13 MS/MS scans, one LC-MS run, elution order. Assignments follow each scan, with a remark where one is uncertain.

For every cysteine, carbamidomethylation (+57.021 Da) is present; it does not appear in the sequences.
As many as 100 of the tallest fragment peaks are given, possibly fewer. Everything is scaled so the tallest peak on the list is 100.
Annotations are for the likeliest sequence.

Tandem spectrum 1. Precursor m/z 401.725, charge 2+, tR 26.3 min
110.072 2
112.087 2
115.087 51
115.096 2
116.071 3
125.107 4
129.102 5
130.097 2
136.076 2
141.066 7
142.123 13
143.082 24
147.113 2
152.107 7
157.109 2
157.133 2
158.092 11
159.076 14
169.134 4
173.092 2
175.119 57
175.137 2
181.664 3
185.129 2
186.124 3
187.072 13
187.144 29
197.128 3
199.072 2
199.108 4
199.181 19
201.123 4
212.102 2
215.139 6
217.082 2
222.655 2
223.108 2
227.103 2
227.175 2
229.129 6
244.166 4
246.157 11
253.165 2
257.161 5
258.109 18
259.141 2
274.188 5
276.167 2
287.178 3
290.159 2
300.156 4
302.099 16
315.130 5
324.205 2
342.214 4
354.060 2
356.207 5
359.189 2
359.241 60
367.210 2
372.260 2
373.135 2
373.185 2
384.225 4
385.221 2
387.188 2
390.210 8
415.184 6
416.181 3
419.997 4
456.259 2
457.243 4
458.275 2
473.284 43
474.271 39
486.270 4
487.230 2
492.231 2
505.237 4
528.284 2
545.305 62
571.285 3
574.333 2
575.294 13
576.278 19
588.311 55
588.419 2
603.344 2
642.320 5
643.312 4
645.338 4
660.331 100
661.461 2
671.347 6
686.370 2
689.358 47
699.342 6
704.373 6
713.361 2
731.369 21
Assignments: 112.087 = immonium R-NH3; 157.109 = y1-H2O+; 158.092 = y1-NH3+; 175.119 = y1+; 187.144 = a2+; 197.128 = b2-H2O+; 215.139 = b2+; 257.161 = y2-NH3+; 274.188 = y2+; 315.130 = internal DAQ; 385.221 = y3-NH3+; 416.181 = internal TDAQ; 456.259 = y4-NH3+; 473.284 = y4+; 571.285 = y5-NH3+; 588.311 = y5+; 671.347 = y6-H2O+; 689.358 = y6+
Sequences that fit: {"LTDAQVR": "80%"}
Another precursor seems to contribute: AADADLAR [z=2] - 143.082 = b2+; 246.157 = y2+; 258.109 = b3+; 359.241 = y3+; 474.271 = y4+; 545.305 = y5+; 660.331 = y6+; 731.369 = y7+

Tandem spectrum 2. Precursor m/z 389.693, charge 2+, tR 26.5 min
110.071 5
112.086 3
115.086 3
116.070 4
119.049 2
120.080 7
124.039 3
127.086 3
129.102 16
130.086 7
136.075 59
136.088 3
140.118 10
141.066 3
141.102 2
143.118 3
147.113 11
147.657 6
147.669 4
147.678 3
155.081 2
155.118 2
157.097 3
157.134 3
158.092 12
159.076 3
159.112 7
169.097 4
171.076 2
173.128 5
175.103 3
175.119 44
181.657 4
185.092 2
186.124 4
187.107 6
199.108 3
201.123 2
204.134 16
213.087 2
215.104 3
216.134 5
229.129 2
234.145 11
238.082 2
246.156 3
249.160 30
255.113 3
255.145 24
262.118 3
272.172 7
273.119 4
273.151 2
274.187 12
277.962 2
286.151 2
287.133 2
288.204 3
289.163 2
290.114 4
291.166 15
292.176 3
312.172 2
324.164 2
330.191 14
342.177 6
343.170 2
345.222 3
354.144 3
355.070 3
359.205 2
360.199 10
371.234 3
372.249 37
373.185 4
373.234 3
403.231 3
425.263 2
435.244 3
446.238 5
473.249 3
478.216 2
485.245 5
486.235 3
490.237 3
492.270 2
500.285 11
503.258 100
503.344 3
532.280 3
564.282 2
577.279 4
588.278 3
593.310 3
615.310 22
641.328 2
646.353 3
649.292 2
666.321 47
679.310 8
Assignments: none made
Sequences that fit: not identified

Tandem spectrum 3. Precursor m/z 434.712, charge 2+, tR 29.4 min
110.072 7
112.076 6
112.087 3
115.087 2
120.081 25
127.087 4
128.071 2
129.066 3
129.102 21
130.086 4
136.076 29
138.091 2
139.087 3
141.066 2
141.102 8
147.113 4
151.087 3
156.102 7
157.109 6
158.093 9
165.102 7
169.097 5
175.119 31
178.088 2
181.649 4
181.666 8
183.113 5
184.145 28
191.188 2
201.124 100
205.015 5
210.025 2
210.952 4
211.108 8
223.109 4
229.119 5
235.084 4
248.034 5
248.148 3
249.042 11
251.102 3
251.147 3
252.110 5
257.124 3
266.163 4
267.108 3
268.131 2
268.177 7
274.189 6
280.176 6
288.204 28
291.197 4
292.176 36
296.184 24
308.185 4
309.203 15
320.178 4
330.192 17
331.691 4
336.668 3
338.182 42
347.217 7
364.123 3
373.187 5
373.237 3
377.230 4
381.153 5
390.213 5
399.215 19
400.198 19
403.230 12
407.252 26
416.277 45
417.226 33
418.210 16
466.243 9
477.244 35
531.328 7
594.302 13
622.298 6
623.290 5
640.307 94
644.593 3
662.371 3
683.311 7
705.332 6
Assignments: 112.087 = immonium R-NH3; 136.076 = immonium Y; 157.109 = y1-H2O+; 158.093 = y1-NH3+; 175.119 = y1+; 201.124 = a2+; 211.108 = b2-H2O+; 229.119 = b2+; 373.187 = y3-NH3+; 390.213 = y3+; 477.244 = y4+; 622.298 = y5-H2O+; 640.307 = y5+
Sequences that fit: {"DIYSNTR": "40%"}
Another precursor seems to contribute: NHEEEMKDLR [z=3] - 252.110 = b2+; 288.204 = y2+; 381.153 = b3+; 403.230 = y3+; 531.328 = y4+; 662.371 = y5+

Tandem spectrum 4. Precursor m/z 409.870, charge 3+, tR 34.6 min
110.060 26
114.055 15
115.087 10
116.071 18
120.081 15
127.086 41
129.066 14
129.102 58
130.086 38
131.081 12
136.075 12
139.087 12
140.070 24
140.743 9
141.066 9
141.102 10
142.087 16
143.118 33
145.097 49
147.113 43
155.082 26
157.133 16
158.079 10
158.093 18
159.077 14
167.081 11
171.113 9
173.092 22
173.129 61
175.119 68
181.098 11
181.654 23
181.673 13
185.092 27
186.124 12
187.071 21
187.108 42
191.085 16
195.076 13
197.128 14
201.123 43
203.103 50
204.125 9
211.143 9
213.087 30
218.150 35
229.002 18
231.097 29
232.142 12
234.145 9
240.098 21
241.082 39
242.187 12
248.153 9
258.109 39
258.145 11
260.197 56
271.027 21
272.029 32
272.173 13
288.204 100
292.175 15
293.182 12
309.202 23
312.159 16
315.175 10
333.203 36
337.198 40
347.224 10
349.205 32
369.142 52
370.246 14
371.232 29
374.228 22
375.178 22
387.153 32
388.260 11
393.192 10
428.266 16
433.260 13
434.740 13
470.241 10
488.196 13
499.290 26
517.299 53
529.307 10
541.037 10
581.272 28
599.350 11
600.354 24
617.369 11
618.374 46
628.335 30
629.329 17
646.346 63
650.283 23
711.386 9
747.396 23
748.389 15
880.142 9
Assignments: none made
Sequences that fit: unknown

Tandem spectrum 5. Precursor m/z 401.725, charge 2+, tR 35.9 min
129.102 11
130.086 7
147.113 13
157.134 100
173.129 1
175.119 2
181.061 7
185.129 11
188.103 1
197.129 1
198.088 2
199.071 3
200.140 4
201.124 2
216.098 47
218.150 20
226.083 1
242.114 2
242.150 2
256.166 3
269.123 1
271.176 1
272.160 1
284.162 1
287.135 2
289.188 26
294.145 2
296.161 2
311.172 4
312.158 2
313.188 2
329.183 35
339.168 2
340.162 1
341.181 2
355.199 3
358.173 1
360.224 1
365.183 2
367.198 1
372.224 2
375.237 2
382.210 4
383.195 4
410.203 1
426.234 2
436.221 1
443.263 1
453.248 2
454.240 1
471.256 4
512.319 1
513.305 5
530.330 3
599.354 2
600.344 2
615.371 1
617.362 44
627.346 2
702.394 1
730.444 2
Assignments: none made
Sequences that fit: none found
Part of the spectrum fits: AISQLAAK [z=2] - 147.113 = y1+; 185.129 = b2+; 218.150 = y2+; 272.160 = b3+; 289.188 = y3+; 513.305 = b5+; 530.330 = y5+; 617.362 = y6+; 730.444 = y7+

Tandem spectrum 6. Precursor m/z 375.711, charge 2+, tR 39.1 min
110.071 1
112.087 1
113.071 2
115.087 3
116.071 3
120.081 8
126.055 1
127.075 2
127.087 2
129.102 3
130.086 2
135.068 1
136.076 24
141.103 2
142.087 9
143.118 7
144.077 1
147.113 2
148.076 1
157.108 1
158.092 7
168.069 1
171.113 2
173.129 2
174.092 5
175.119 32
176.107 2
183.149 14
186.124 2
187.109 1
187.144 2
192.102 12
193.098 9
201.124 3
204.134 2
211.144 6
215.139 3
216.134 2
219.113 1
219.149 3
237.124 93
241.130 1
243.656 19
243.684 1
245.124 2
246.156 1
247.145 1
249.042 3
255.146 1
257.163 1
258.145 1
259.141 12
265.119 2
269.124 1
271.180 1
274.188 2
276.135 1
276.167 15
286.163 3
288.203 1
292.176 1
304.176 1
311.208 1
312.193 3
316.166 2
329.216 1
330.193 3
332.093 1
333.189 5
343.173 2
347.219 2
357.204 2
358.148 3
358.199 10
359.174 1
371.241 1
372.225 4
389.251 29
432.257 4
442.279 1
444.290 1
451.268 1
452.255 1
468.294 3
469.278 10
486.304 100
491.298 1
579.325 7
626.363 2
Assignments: none made
Sequences that fit: unassigned

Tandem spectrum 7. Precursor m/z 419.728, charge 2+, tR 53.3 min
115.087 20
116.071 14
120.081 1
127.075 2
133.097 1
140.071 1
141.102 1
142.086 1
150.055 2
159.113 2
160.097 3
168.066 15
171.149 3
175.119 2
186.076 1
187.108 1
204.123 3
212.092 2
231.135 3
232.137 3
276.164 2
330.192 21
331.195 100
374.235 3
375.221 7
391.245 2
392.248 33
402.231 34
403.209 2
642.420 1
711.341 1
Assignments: none made
Sequences that fit: no confident match

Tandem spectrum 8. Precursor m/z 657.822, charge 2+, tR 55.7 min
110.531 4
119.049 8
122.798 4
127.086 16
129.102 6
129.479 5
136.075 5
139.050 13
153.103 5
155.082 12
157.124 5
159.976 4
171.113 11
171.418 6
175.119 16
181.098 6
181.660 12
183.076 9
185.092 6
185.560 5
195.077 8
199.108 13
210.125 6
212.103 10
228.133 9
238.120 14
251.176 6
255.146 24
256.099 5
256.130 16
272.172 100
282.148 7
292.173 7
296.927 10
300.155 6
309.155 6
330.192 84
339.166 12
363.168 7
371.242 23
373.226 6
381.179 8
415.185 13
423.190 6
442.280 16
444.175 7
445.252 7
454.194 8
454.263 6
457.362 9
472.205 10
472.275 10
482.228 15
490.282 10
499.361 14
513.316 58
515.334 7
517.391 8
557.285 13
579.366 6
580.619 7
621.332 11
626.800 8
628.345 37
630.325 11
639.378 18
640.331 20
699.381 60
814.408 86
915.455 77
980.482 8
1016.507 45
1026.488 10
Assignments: none made
Sequences that fit: unknown

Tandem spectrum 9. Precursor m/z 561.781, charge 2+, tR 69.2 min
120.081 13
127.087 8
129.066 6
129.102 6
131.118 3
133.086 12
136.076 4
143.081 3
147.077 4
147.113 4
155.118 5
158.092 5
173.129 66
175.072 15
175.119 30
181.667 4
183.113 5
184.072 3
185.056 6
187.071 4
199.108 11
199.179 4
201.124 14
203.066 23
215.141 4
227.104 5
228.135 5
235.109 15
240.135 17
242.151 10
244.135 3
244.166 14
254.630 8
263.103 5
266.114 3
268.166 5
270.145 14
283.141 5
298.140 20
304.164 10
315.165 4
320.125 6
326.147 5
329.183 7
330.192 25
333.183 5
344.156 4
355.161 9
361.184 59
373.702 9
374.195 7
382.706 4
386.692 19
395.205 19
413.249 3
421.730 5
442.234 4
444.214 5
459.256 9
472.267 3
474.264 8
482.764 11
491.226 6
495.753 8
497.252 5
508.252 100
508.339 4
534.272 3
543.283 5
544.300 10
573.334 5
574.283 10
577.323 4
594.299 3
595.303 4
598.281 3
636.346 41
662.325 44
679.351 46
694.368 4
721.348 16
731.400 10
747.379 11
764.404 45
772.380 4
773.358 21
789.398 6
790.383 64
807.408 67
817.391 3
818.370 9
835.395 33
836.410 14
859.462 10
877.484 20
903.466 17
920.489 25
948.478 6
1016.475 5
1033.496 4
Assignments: none made
Sequences that fit: unassigned

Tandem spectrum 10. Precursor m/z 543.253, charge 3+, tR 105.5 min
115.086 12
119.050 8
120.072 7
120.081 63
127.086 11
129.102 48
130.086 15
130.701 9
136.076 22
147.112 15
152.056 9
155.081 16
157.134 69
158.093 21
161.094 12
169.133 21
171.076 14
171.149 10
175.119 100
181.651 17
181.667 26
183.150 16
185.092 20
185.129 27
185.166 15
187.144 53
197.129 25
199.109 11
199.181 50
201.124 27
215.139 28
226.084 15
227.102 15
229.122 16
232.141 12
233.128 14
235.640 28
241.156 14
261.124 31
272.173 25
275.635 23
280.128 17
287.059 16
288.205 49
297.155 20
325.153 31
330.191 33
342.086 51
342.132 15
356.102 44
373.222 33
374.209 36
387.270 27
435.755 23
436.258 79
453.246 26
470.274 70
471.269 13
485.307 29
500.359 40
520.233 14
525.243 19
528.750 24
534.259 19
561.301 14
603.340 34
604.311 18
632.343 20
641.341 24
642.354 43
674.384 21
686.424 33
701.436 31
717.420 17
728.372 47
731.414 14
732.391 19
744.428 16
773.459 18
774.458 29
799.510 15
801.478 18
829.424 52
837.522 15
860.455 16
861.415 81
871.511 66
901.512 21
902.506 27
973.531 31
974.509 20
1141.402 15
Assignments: none made
Sequences that fit: unassigned
Part of the spectrum fits: AIKPYLITSGNPPTR [z=3] - 175.119 = y1+; 185.129 = b2+; 373.222 = y3+; 470.274 = y4+; 641.341 = y6+; 686.424 = b6+; 728.372 = y7+; 799.510 = b7+

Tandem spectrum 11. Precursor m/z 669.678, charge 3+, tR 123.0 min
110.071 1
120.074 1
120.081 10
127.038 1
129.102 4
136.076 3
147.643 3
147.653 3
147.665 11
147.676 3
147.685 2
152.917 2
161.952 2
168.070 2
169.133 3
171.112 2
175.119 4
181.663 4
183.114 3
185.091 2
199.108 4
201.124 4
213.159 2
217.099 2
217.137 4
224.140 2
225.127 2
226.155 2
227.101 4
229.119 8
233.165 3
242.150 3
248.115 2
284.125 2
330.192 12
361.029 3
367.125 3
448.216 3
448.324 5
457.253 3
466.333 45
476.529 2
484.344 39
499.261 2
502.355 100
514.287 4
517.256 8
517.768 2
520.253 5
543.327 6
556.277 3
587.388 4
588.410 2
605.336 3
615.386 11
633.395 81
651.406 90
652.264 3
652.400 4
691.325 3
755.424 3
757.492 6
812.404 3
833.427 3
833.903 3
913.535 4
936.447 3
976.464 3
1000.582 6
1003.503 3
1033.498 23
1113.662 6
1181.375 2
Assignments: 110.071 = immonium H; 136.076 = immonium Y; 175.119 = y1+; 201.124 = a2+; 229.119 = b2+; 448.216 = y4+; 517.256 = y9++; 833.427 = y15++; 936.447 = y8+; 1033.498 = y9+
Sequences that fit: {"IDLPVDAHLPPDYIASDR": "55%"}

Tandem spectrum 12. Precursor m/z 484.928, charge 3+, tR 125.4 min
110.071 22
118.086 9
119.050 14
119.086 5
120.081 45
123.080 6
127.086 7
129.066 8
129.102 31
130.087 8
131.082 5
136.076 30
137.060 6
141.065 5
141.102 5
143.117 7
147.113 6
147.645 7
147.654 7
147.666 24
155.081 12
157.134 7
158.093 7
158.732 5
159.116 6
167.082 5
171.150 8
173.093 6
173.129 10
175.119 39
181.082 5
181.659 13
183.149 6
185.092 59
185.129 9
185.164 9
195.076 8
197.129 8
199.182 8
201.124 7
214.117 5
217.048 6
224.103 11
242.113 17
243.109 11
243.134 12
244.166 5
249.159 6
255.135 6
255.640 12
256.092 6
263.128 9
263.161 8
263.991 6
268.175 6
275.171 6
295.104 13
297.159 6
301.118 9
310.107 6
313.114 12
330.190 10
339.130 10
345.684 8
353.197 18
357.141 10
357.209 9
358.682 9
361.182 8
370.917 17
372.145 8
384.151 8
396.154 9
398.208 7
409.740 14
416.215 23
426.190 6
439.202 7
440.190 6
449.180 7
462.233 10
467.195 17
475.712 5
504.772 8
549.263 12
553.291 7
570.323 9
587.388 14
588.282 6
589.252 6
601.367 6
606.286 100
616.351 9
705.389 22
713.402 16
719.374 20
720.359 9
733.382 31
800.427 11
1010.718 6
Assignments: 110.071 = immonium H; 120.081 = immonium F; 129.102 = y1-H2O+; 130.087 = y1-NH3+; 147.113 = y1+; 275.171 = y3+; 357.209 = y7++; 504.772 = y10++; 616.351 = y6+; 713.402 = y7+; 800.427 = y8+
Sequences that fit: {"FPSLHASPPMLAGK": "70%"}

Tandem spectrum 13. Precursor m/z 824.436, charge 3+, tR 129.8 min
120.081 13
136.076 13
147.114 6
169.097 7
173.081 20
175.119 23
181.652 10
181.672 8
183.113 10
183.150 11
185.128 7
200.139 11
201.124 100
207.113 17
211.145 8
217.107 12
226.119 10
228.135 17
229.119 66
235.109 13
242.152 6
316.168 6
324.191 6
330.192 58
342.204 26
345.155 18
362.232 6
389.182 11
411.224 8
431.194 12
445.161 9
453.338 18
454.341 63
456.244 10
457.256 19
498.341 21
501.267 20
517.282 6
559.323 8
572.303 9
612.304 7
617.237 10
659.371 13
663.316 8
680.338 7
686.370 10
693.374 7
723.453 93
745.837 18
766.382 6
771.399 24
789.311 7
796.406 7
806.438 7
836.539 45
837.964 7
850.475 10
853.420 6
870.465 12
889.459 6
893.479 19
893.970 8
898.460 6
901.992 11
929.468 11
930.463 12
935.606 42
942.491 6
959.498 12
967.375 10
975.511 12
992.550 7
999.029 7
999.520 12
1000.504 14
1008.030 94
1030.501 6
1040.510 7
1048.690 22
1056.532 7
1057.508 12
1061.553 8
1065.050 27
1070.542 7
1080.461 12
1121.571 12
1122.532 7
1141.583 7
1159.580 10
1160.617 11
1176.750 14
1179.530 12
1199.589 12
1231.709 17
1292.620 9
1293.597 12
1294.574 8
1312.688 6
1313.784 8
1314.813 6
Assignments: none made
Sequences that fit: not identified
Part of the spectrum fits: DLLNPDQNSCHQIVLPQPILR [z=3] - 175.119 = y1+; 229.119 = b2+; 342.204 = b3+; 456.244 = b4+; 498.341 = y4+; 723.453 = y6+; 836.539 = y7+; 935.606 = y8+; 1048.690 = y9+; 1176.750 = y10+

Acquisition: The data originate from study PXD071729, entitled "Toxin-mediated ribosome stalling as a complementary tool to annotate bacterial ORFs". The material is from Mycobacterium tuberculosis H37Rv. For digestion, trypsin was used. Instrument: Orbitrap Eclipse.